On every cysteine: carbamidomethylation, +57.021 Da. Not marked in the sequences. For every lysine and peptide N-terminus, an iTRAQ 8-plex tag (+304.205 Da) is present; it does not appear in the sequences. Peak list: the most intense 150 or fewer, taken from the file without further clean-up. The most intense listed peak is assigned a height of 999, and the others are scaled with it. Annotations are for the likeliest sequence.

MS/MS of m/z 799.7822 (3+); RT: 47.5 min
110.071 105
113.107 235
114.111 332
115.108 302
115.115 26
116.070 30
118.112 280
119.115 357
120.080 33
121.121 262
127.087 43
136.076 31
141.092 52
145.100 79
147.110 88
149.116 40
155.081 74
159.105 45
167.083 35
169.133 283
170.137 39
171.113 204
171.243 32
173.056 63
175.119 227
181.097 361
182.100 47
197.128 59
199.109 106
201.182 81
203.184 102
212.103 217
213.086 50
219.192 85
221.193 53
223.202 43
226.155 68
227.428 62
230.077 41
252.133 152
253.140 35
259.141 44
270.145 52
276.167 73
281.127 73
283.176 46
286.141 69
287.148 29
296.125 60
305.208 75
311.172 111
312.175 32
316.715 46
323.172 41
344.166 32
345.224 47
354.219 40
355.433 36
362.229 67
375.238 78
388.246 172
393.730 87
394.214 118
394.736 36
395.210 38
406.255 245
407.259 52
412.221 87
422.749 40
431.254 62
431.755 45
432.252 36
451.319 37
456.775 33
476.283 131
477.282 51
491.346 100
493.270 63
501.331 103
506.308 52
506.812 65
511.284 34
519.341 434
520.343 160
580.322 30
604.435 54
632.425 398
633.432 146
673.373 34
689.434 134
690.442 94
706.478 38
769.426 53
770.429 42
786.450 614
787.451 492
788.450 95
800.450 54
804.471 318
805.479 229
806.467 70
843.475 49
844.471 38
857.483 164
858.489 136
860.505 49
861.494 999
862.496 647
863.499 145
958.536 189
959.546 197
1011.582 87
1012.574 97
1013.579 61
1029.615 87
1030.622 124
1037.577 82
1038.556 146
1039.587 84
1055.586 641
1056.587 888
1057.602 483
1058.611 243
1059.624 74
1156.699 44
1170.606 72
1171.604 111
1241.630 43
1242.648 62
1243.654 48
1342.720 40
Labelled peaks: 175.12 y1 +R | 276.17 y2 +T | 375.24 y3 +V | 476.28 y4 +T | 786.45 y7 +PNV | 393.73 y7^2 | 857.48 y8 +A | 1055.59 y10 +PT | 1170.61 y11 +D | 1241.63 y12 +A | 406.26 b1 +T | 519.34 b2 +L | 632.43 b3 +L | 804.47 b5 +GD | 861.49 b6 +G | 958.54 b7 +P | 1156.70 b9 +VV | 259.14 y2-NH3 | 769.43 y7-NH3 | 1037.58 y10-H2O | 1038.56 y10-NH3 | 501.33 b2-H2O | 843.48 b6-H2O | 491.35 a2 | 604.44 a3 | 127.09 internal GP-CO | 155.08 internal GP | 169.13 internal PV-CO | 171.11 internal LG | 173.06 internal GD | 181.10 internal PT-H2O | 197.13 internal PV | 199.11 internal PT | 212.10 internal PN | 213.09 internal DP | 230.08 internal GDG | 252.13 internal PTA-H2O | 270.15 internal PTA | 286.14 internal LGD | 311.17 internal PNV | 412.22 internal PNVT | 511.28 internal PNVTV | 113.11 reporter ion | 114.11 reporter ion | 115.11 reporter ion | 115.12 reporter ion | 118.11 reporter ion | 119.12 reporter ion | 121.12 reporter ion | 170.14 internal PV-CO iso1 | 182.10 internal PT-H2O iso1 | 312.18 internal PNV iso1 | 407.26 b1 iso1 | 477.28 y4 iso1 | 520.34 b2 iso1 | 633.43 b3 iso1 | 770.43 y7-NH3 iso1 | 787.45 y7 iso1 | 788.45 y7 iso2 | 805.48 b5 iso1 | 844.47 b6-H2O iso1 | 858.49 y8 iso1 | 862.50 b6 iso1 | 863.50 b6 iso2 | 959.55 b7 iso1
Best hit: TLLGDGPVVADPTAPNVTVTR, probability 0.99
Mods: only the fixed ones | Chemical formula: C98[13C]7H177N28[15N]O34 | Precursor mass error: +1.2 ppm | Share of listed intensity explained: 68% | Bonds covered: 15 of 20

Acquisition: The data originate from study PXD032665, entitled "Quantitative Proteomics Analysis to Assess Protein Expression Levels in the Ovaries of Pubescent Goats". The sample was obtained from Capra hircus. Recorded for this sample: strain: Anhui white goat; material: ovary; itraq mix: prepubertal and pubertal ovaries. Protease: trypsin. Spectrometer: Q Exactive HF.